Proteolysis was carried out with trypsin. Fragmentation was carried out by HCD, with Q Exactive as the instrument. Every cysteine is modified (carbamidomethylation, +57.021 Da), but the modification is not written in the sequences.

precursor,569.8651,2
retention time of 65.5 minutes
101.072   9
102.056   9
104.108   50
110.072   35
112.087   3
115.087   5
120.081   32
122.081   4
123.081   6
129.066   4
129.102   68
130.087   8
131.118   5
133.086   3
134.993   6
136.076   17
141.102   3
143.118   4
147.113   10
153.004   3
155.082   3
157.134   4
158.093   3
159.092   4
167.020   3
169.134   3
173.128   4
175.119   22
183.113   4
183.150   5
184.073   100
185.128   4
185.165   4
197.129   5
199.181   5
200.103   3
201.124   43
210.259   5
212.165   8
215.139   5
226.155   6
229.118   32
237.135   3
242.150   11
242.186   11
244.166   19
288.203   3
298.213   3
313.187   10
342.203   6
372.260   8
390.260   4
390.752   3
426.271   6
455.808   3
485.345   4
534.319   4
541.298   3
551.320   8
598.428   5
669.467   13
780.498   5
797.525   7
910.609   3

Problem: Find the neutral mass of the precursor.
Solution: Multiplying (m/z − 1.00728) by 2 gives a neutral mass of 1137.716 Da.

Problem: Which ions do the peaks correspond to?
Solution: 147.113 y1 +K, 244.166 y2 +P, 372.260 y3 +K, 485.345 y4 +L, 598.428 y5 +I, 669.467 y6 +A, 797.525 y7 +Q, 910.609 y8 +L, 455.808 y8(2+), 229.118 b2 +DL, 342.203 b3 +L, 541.298 b5 +QA, 129.102 y1-H2O, 130.087 y1-NH3, 226.155 y2-H2O, 780.498 y7-NH3, 390.752 y7-NH3(2+), 201.124 a2, 298.213 int AIL, 313.187 int LQA, 426.271 int LLQA, 101.072 Q immonium

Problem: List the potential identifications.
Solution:
#1 DLLQAILKPK (prob. 0.99)

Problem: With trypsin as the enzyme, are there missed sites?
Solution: Count: 0.

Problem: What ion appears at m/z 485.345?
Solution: Ion: y4. m/z: 485.345. Corresponds to the last 4 residues (LKPK), charge 1+.